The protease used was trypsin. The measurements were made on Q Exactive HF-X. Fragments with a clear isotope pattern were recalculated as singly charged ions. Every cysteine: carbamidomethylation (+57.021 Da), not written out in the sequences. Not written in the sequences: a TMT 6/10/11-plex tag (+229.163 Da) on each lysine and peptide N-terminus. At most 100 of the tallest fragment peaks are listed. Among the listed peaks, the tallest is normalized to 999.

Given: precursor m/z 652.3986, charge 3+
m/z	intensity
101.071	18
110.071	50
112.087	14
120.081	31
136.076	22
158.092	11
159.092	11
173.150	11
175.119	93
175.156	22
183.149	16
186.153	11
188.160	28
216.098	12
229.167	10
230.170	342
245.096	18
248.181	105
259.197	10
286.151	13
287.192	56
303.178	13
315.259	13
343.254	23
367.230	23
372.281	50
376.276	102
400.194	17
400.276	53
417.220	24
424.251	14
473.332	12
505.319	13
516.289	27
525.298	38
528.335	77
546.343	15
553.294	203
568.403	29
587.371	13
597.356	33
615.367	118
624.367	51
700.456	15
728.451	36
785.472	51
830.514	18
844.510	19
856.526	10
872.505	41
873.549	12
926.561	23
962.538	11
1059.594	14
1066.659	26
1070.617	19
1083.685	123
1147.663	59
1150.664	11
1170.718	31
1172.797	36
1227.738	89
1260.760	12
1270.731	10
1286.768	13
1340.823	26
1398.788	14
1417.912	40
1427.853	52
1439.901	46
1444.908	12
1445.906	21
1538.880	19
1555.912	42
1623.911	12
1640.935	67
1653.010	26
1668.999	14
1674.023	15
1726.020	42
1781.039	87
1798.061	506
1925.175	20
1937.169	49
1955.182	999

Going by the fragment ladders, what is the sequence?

The precursor ion (m/z 652.3986, charge 3+) has a neutral mass of 1954.174 Da.

y ladder, starting at 19.018 for water plus a proton, read from the C-terminus:
y1 175.119: +156.101 = R
y2 303.178: +128.059 = Q
y3 417.220: +114.042 = N
y4 516.289: +99.069 = V
y5 873.549: +357.260 = K(+229.16)
y7 1083.685: +210.136 = possibly L/I + P (order not shown)
y8 1170.718: +87.033 = S
y9 1227.738: +57.020 = G
y10 1340.823: +113.085 = L/I
y11 1427.853: +87.030 = S
y12 1555.912: +128.059 = Q
y13 1668.999: +113.087 = L/I
Taking the last y ion from MH+ leaves 286.18 = G with the terminal +229.16

Start at 1.007 (a proton) and follow the b series from the N-terminus:
b1 287.192: +286.185 = G with the terminal +229.16
b2 400.276: +113.084 = L/I
b3 528.335: +128.059 = Q
b4 615.367: +87.032 = S
b5 728.451: +113.084 = L/I
b6 785.472: +57.021 = G
b7 872.505: +87.033 = S
b 1439.901: +567.396 = an unassigned stretch
b 1653.010: +213.109 = possibly G + R, or N + V (order not shown)
Gap between the last b ion and the whole peptide (MH+, less water): 284.16 = possibly Q + R (order not shown)

The steps fix GLQSLGS{210.136}KVNQR, where a mass stands for residues that they leave open. Leu and Ile weigh the same, so both are written L.

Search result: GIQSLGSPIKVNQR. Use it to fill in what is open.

Gap 210.136 -> PI (210.137)
Total: 1954.173 Da calculated, 1954.174 Da from the precursor.

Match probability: 99%
Marked peaks: Imm-Q 101.071, Imm-R-NH3 112.087, y1-NH3 158.092, y1 175.119, tag ion 230.170, a1 259.197, y2-NH3 286.151, b1 287.192, y2 303.178, a2 372.281, y3-NH3 400.194, b2 400.276, y3 417.220, y4 516.289, b3 528.335, PIK internal 568.403, a4 587.371, b4-H2O 597.356, b4 615.367, a5 700.456, b5 728.451, b6 785.472, a7 844.510, y5-NH3 856.526, b7 872.505, y5 873.549, y7-NH3 1066.659, y7 1083.685, y8 1170.718, y9 1227.738, y10 1340.823, y11 1427.853, b10 1439.901, y12-NH3 1538.880, y12 1555.912, b12 1653.010, y13 1668.999, p 1955.182